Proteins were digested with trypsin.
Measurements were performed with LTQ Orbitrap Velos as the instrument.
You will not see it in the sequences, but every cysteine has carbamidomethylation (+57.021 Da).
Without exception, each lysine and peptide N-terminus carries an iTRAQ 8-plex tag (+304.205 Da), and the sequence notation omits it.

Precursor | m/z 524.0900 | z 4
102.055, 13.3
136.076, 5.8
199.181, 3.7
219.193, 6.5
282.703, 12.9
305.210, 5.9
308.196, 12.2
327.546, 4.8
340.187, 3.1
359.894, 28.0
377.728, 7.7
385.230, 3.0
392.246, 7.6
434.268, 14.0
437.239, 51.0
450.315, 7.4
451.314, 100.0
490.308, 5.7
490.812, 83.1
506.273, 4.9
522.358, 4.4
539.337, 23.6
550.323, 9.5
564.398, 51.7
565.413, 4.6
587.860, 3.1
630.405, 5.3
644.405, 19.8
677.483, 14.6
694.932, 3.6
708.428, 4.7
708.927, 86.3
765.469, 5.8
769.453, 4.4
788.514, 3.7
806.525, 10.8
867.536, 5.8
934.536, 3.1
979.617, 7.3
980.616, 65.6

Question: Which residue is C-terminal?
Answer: Lysine, symbol K.

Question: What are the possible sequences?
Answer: ALHQLLPPIEILK - near certain, 99%

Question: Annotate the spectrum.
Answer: 451.314 = y1+, 564.398 = y2+, 282.703 = y2++, 677.483 = y3+, 806.525 = y4+, 377.728 = b4++, 867.536 = b5+, 434.268 = b5++, 980.616 = b6+, 490.812 = b6++, 539.337 = b7++, 587.860 = b8++, 644.405 = b9++, 708.927 = b10++, 765.469 = b11++, 788.514 = y4-H2O+, 308.196 = int LPP, 340.187 = int PIE, 437.239 = int PPIE, 550.323 = int PPIEI, 102.055 = imm(E), 305.210 = intact tag

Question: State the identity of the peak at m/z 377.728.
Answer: m/z 377.728 is b4++: the first 4 residues (ALHQ), charge 2+.

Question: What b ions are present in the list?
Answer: b4, b5, b6, b7, b8, b9, b10 and b11.